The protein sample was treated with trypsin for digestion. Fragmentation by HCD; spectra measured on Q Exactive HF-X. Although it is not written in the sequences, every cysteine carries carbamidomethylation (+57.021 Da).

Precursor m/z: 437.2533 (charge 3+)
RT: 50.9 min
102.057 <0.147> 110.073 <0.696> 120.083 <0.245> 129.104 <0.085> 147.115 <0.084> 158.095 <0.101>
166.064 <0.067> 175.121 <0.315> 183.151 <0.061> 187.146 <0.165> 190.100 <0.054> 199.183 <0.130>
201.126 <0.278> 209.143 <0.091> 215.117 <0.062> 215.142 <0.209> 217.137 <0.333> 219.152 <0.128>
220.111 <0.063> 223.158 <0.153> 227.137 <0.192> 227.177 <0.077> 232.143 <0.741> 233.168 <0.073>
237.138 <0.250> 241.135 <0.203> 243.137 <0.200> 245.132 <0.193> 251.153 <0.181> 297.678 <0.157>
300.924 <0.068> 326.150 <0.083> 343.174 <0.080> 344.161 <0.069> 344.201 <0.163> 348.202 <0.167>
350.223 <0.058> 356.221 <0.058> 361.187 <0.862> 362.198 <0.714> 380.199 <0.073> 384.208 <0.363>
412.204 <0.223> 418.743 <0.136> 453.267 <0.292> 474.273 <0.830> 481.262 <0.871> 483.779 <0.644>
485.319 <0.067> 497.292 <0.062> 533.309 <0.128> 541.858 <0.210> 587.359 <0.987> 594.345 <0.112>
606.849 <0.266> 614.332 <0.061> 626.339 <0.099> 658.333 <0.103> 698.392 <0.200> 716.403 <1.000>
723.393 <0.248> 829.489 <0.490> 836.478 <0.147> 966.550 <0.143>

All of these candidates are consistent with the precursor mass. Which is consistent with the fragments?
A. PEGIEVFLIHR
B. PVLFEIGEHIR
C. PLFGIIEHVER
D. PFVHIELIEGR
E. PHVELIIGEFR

PFVHIELIEGR, choice D. b and y ions matched to peaks: 2 for A, 2 for B, 2 for C, 21 for D and 2 for E.

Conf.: secure
Annotated peaks:
mz,ion
175.121,y(1)
232.143,y(2)
361.187,y(3)
474.273,y(4)
587.359,y(5)
716.403,y(6)
829.489,y(7)
966.550,y(8)
483.779,y(8)^2
533.309,y(9)^2
606.849,y(10)^2
245.132,b(2)
344.201,b(3)
481.262,b(4)
241.135,b(4)^2
594.345,b(5)
297.678,b(5)^2
723.393,b(6)
362.198,b(6)^2
836.478,b(7)
418.743,b(7)^2
158.095,y(1)-NH3
215.117,y(2)-NH3
343.174,y(3)-H2O
344.161,y(3)-NH3
698.392,y(6)-H2O
217.137,a(2)
453.267,a(4)
199.183,int(LI-CO)
209.143,int(VH-CO)
215.142,int(IE-CO)
223.158,int(HI-CO)
227.177,int(LI)
237.138,int(VH)
243.137,int(IE)
251.153,int(HI)
350.223,int(VHI)
356.221,int(IEL)
380.199,int(HIE)
384.208,int(FVH)
497.292,int(FVHI)
102.057,imm E
110.073,imm H
120.083,imm F